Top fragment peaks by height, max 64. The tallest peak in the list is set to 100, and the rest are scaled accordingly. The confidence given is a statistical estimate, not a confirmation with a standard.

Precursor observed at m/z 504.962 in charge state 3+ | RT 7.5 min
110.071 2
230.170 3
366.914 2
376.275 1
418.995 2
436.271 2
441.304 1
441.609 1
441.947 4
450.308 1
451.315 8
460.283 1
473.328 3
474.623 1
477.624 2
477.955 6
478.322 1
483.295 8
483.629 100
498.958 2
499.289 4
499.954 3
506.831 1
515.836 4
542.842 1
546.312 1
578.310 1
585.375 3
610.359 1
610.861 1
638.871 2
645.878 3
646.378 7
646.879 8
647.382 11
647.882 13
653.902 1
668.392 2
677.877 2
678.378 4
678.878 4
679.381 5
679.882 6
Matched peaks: 376.28 y(1) +K[TMT6plex]; 451.32 y(4)^2 +PAK[TMT6plex]; 515.84 y(5)^2 +E; 441.95 y(7)^3 +HR; 506.83 y(5)-H2O^2; 585.38 y(6)-NH3^2; 653.90 y(7)-NH3^2; 483.63 precursor-CH4SO^3; 498.96 precursor-H2O^3; 499.29 precursor-NH3^3; 110.07 immonium H; 230.17 cleaved tag
Top candidate: [Acetyl]-M[Oxidation]HREPAK[TMT6plex]K[TMT6plex]
Certainty: good
PTMs: acetylation on the N-terminus, oxidation on M1, a TMT 6/10/11-plex tag on K7 and a TMT 6/10/11-plex tag on K8
Molecular formula: C60[13C]8H115N17[15N]2O17S
Calculated mass: 1511.8648 Da
Matched intensity: 55%
Backbone bonds with an ion: 4 of 7
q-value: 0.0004
Protein match: ADP/ATP translocase 4 (SLC25A31, Q9H0C2)
Residues: 1-8
Observed mass: 1511.864 Da

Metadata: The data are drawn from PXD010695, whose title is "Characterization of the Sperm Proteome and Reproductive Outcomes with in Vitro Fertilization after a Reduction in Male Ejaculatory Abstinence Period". This one is from Homo sapiens. Recorded for this sample: material: sperm from semen; clinical group: normal. Proteolytic enzyme: trypsin. The mass spectrometer used was Orbitrap Fusion, with HCD as the fragmentation method.